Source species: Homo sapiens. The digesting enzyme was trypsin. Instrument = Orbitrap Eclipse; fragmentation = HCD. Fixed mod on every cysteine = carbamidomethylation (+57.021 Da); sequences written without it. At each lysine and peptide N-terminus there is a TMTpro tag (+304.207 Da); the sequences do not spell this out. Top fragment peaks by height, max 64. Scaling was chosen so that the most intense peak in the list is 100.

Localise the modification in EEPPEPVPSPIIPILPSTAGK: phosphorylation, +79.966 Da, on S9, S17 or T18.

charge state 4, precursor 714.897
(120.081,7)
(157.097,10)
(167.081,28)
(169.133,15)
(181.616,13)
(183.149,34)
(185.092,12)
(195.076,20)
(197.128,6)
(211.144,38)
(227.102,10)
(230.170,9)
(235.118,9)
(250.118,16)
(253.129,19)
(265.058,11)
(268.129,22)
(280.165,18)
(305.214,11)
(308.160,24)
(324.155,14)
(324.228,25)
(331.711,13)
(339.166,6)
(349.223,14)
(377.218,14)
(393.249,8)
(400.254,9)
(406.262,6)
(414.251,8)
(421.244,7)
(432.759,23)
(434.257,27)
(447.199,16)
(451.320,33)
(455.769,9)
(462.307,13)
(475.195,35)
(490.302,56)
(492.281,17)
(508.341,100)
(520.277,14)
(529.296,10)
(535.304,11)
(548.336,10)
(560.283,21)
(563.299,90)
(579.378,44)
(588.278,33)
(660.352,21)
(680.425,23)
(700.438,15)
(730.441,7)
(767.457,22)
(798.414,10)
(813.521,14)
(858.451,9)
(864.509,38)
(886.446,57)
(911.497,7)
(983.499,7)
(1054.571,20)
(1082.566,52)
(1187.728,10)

The site is S9, that is, EEPPEPVPS[+79.9663]PIIPILPSTAGK. Placement on S9 fits y(6)^2 at 432.759, y(5) at 767.457 and y(6) at 864.509; placement on S17 does not. Localization to S9 is in line with y(6)^2 at 432.759, y(4) at 680.425 and y(6) at 864.509; localization to T18 is not.

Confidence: very high
Fragment annotation:
508.341 → y(2)
563.299 → b(2)
886.446 → b(5)
1082.566 → b(7)
579.378 → y(3)
211.144 → internal PI
864.509 → y(6)
475.195 → internal PS[+79.9663]PI
183.149 → internal PI-28
588.278 → internal PS[+79.9663]PII
451.320 → y(1)
167.081 → internal PS-18
434.257 → b(1)
324.228 → internal PII
680.425 → y(4)
432.759 → y(6)^2
767.457 → y(5)
660.352 → b(3)
1054.571 → a(7)
169.133 → internal PV-28
324.155 → internal EPP
520.277 → internal PPEPV
331.711 → y(4)-18^2
185.092 → internal PS
265.058 → internal PS[+79.9663]
305.214 → tag ion
535.304 → a(2)
157.097 → internal PS-28
1187.728 → y(9)
227.102 → internal EP
858.451 → a(5)
983.499 → b(6)
406.262 → a(1)
197.128 → internal PV